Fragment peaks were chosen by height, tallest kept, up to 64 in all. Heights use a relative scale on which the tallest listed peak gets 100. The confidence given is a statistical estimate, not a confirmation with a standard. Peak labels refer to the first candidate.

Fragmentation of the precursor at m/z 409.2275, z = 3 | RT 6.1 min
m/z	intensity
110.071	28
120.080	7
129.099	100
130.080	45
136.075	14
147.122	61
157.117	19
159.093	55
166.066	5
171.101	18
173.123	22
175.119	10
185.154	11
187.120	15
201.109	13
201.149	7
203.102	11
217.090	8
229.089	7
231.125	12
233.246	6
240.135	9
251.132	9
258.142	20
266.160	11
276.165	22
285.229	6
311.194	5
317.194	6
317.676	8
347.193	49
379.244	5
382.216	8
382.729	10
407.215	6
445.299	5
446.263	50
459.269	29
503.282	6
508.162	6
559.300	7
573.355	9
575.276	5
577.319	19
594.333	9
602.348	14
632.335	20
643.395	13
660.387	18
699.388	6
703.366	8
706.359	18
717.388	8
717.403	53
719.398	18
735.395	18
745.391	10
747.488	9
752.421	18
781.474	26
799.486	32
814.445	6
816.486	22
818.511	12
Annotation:
mz,ion
110.071,immonium H
159.093,immonium W
258.142,y2-H2O
266.160,b2
347.193,y3
379.244,b3
446.263,y4
594.333,b5
632.335,y5
Top candidate: KHINTWVAEK (more likely than not)
Neutral mass: 1224.661 Da

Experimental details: Protein cleavage by trypsin.